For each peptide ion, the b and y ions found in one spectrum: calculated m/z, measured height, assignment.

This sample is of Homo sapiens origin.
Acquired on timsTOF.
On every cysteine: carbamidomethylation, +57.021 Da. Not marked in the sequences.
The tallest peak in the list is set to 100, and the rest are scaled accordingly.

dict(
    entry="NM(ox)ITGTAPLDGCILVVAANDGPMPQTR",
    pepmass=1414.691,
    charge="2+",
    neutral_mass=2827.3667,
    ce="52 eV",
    peaks=[
    (276.167, 100, "y(2)+"),
    (786.393, 53, "y(7)+"),
    (1086.500, 31, "y(10)+"),
    (1157.537, 58, "y(11)+"),
    (1247.539, 28, "b(12)+")
]
)

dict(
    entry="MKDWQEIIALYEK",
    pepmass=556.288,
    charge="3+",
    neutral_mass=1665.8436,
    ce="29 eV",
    peaks=[
    (260.143, 82, "b(2)+"),
    (276.155, 60, "y(2)+"),
    (375.170, 91, "b(3)+"),
    (409.679, 100, "b(6)++"),
    (425.258, 77, "y(7)++"),
    (439.219, 42, "y(3)+"),
    (552.303, 77, "y(4)+"),
    (623.340, 93, "y(5)+"),
    (689.308, 78, "b(5)+"),
    (736.424, 76, "y(6)+"),
    (818.350, 95, "b(6)+"),
    (849.508, 39, "y(7)+"),
    (931.434, 35, "b(7)+"),
    (978.551, 31, "y(8)+"),
    (1115.555, 51, "b(9)+")
]
)

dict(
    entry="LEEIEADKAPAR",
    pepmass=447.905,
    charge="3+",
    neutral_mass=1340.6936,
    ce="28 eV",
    peaks=[
    (243.134, 53, "b(2)+"),
    (343.209, 78, "y(3)+"),
    (364.706, 81, "y(7)++"),
    (372.177, 45, "b(3)+"),
    (414.246, 100, "y(4)+"),
    (429.227, 53, "y(8)++"),
    (485.769, 91, "y(9)++"),
    (500.253, 60, "b(9)++"),
    (542.341, 75, "y(5)+"),
    (550.291, 58, "y(10)++"),
    (614.303, 74, "b(5)+"),
    (614.812, 55, "y(11)++"),
    (657.368, 99, "y(6)+"),
    (728.405, 86, "y(7)+"),
    (857.448, 32, "y(8)+"),
    (928.462, 29, "b(8)+"),
    (970.532, 30, "y(9)+")
]
)

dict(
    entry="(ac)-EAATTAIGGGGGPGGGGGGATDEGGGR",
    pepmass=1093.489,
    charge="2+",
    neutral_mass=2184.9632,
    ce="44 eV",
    peaks=[
    (475.226, 100, "y(5)+"),
    (587.267, 89, "b(6)+"),
    (590.253, 91, "y(6)+"),
    (700.351, 58, "b(7)+"),
    (814.394, 40, "b(9)+"),
    (876.381, 98, "y(10)+"),
    (933.402, 54, "y(11)+"),
    (1047.445, 34, "y(13)+")
]
)

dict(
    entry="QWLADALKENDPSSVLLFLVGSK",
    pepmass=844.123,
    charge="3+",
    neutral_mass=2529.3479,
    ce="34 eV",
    peaks=[
    (291.166, 45, "y(3)+"),
    (315.145, 54, "b(2)+"),
    (390.235, 57, "y(4)+"),
    (428.229, 66, "b(3)+"),
    (499.266, 43, "b(4)+"),
    (503.319, 76, "y(5)+"),
    (531.832, 35, "y(10)++"),
    (614.293, 76, "b(5)+"),
    (623.874, 100, "y(12)++"),
    (642.815, 90, "b(11)++"),
    (650.387, 64, "y(6)+"),
    (763.471, 32, "y(7)+"),
    (798.414, 48, "b(7)+"),
    (802.930, 86, "y(15)++"),
    (866.978, 36, "y(16)++"),
    (876.555, 59, "y(8)+"),
    (884.449, 47, "b(16)++"),
    (923.520, 60, "y(17)++"),
    (975.624, 60, "y(9)+"),
    (1016.552, 46, "y(19)++"),
    (1052.070, 44, "y(20)++"),
    (1062.656, 54, "y(10)+"),
    (1108.612, 60, "y(21)++"),
    (1201.652, 34, "y(22)++"),
    (1246.741, 38, "y(12)+"),
    (1284.622, 51, "b(11)+")
]
)

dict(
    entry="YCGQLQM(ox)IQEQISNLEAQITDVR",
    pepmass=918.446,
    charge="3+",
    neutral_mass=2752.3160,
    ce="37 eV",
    peaks=[
    (274.187, 56, "y(2)+"),
    (324.101, 63, "b(2)+"),
    (389.214, 55, "y(3)+"),
    (466.246, 100, "y(8)++"),
    (490.262, 74, "y(4)+"),
    (509.181, 52, "b(4)+"),
    (603.346, 44, "y(5)+"),
    (622.265, 37, "b(5)+"),
    (623.325, 63, "y(11)++"),
    (679.867, 48, "y(12)++"),
    (731.405, 67, "y(6)+"),
    (750.324, 26, "b(6)+"),
    (802.442, 40, "y(7)+"),
    (872.447, 60, "y(15)++"),
    (897.359, 78, "b(7)+"),
    (931.484, 63, "y(8)+"),
    (1010.443, 34, "b(8)+"),
    (1044.568, 40, "y(9)+"),
    (1138.502, 42, "b(9)+"),
    (1158.611, 33, "y(10)+"),
    (1245.643, 48, "y(11)+"),
    (1267.545, 34, "b(10)+"),
    (1358.727, 40, "y(12)+"),
    (1508.687, 30, "b(12)+"),
    (1595.719, 35, "b(13)+")
]
)

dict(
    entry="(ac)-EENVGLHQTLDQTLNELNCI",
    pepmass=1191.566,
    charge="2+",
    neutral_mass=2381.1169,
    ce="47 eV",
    peaks=[
    (292.133, 100, "y(2)+"),
    (406.175, 84, "y(3)+"),
    (415.146, 30, "b(3)+"),
    (514.214, 54, "b(4)+"),
    (519.260, 53, "y(4)+"),
    (648.302, 37, "y(5)+"),
    (684.320, 91, "b(6)+"),
    (762.345, 49, "y(6)+"),
    (821.379, 40, "b(7)+"),
    (875.429, 68, "y(7)+"),
    (949.437, 31, "b(8)+"),
    (976.477, 38, "y(8)+"),
    (1104.535, 21, "y(9)+"),
    (1219.562, 80, "y(10)+")
]
)

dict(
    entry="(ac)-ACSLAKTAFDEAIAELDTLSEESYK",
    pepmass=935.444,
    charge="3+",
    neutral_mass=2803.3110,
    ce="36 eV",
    peaks=[
    (310.176, 53, "y(2)+"),
    (397.208, 77, "y(3)+"),
    (526.251, 36, "y(4)+"),
    (618.782, 38, "b(11)++"),
    (654.300, 69, "b(12)++"),
    (655.293, 36, "y(5)+"),
    (657.309, 69, "y(11)++"),
    (692.828, 100, "y(12)++"),
    (710.842, 36, "b(13)++"),
    (742.325, 86, "y(6)+"),
    (746.361, 85, "b(14)++"),
    (749.370, 21, "y(13)++"),
    (810.882, 59, "b(15)++"),
    (855.409, 47, "y(7)+"),
    (867.424, 40, "b(16)++"),
    (924.938, 51, "b(17)++"),
    (956.457, 38, "y(8)+"),
    (975.462, 77, "b(18)++"),
    (992.487, 40, "b(9)+"),
    (1066.500, 84, "y(19)++"),
    (1071.484, 53, "y(9)+"),
    (1075.520, 34, "b(20)++"),
    (1130.547, 39, "y(20)++"),
    (1140.041, 39, "b(21)++"),
    (1184.568, 40, "y(10)+"),
    (1236.557, 47, "b(11)+"),
    (1307.594, 27, "b(12)+"),
    (1313.611, 21, "y(11)+"),
    (1384.648, 31, "y(12)+"),
    (1497.732, 36, "y(13)+")
]
)

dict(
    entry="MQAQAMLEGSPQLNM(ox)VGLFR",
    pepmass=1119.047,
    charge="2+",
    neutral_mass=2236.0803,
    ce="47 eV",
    peaks=[
    (322.187, 82, "y(2)+"),
    (435.271, 89, "y(3)+"),
    (459.202, 43, "b(4)+"),
    (492.293, 62, "y(4)+"),
    (530.239, 40, "b(5)+"),
    (591.361, 100, "y(5)+"),
    (661.280, 92, "b(6)+"),
    (738.397, 65, "y(6)+"),
    (774.364, 63, "b(7)+"),
    (852.440, 40, "y(7)+"),
    (903.406, 47, "b(8)+"),
    (960.428, 95, "b(9)+"),
    (965.524, 27, "y(8)+"),
    (1047.460, 35, "b(10)+"),
    (1190.635, 37, "y(10)+"),
    (1277.667, 52, "y(11)+"),
    (1334.688, 42, "y(12)+"),
    (1463.731, 43, "y(13)+")
]
)

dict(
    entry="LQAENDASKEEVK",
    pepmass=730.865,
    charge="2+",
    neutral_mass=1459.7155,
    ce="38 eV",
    peaks=[
    (242.150, 100, "b(2)+"),
    (246.181, 48, "y(2)+"),
    (313.187, 56, "b(3)+"),
    (375.224, 97, "y(3)+"),
    (504.266, 45, "y(4)+"),
    (556.273, 56, "b(5)+"),
    (632.361, 36, "y(5)+"),
    (671.299, 91, "b(6)+"),
    (719.393, 70, "y(6)+"),
    (742.337, 36, "b(7)+"),
    (790.430, 29, "y(7)+"),
    (905.457, 38, "y(8)+"),
    (957.464, 28, "b(9)+"),
    (1019.500, 61, "y(9)+"),
    (1086.506, 70, "b(10)+"),
    (1148.543, 17, "y(10)+"),
    (1215.549, 93, "b(11)+"),
    (1219.580, 98, "y(11)+"),
    (1314.617, 25, "b(12)+")
]
)

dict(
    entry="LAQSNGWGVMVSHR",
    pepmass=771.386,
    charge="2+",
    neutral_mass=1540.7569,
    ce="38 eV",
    peaks=[
    (312.178, 62, "y(2)+"),
    (313.187, 63, "b(3)+"),
    (399.210, 87, "y(3)+"),
    (400.219, 75, "b(4)+"),
    (498.278, 100, "y(4)+"),
    (629.319, 61, "y(5)+"),
    (728.387, 62, "y(6)+"),
    (757.363, 90, "b(7)+"),
    (785.409, 56, "y(7)+"),
    (814.384, 60, "b(8)+"),
    (913.453, 39, "b(9)+"),
    (971.488, 29, "y(8)+"),
    (1028.509, 44, "y(9)+"),
    (1044.493, 40, "b(10)+"),
    (1142.552, 31, "y(10)+"),
    (1143.562, 47, "b(11)+"),
    (1229.584, 39, "y(11)+"),
    (1230.594, 62, "b(12)+")
]
)

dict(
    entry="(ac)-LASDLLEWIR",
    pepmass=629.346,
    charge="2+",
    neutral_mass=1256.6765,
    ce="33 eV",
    peaks=[
    (288.203, 100, "y(2)+"),
    (314.171, 53, "b(3)+"),
    (429.198, 67, "b(4)+"),
    (474.282, 69, "y(3)+"),
    (542.282, 15, "b(5)+"),
    (603.325, 43, "y(4)+"),
    (716.409, 48, "y(5)+"),
    (784.409, 17, "b(7)+"),
    (829.493, 28, "y(6)+"),
    (944.520, 46, "y(7)+"),
    (970.488, 22, "b(8)+"),
    (1031.552, 46, "y(8)+"),
    (1102.589, 20, "y(9)+")
]
)